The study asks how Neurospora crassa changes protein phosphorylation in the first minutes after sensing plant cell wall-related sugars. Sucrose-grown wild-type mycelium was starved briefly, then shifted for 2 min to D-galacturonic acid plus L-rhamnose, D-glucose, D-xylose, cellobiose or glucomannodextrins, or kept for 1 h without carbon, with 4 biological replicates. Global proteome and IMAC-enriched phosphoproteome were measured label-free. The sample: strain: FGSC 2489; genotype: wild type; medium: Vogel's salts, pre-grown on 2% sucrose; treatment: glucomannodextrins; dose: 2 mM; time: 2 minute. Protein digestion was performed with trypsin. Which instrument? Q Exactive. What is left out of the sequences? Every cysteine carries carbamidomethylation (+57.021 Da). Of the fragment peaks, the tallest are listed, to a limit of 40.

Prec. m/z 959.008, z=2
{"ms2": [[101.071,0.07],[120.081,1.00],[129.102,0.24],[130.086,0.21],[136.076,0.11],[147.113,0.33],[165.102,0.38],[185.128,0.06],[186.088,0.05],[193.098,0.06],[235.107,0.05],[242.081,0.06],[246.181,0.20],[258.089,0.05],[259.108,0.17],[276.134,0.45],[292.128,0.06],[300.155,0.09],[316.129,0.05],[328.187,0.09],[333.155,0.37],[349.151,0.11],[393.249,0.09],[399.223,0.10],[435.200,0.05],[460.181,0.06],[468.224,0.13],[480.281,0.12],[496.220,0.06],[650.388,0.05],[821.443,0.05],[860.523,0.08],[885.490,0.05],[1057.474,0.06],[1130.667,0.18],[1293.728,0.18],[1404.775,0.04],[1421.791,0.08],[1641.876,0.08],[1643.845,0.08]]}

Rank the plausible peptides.
FQGYQYGGRPLGLSFVK
How sure: very strong
Next best: none close

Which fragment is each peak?
Imm-F (120.08), b2 (276.13), b3 (333.16), y1 (147.11), y1-H2O (129.10), y1-NH3 (130.09), y2 (246.18), y11 (1130.67), y12 (1293.73), b2-NH3 (259.11), a4 (468.22), y4 (480.28), Imm-Y (136.08), internal QGY (349.15), y3 (393.25), y8 (860.52), y15 (1641.88), y13 (1421.79), Imm-Q (101.07), b9 (1057.47), internal YQ (292.13), b4 (496.22), internal SF (235.11), internal QG (186.09), b3-NH3 (316.13), y15 2+ (821.44), y6 (650.39), y13-NH3 (1404.78)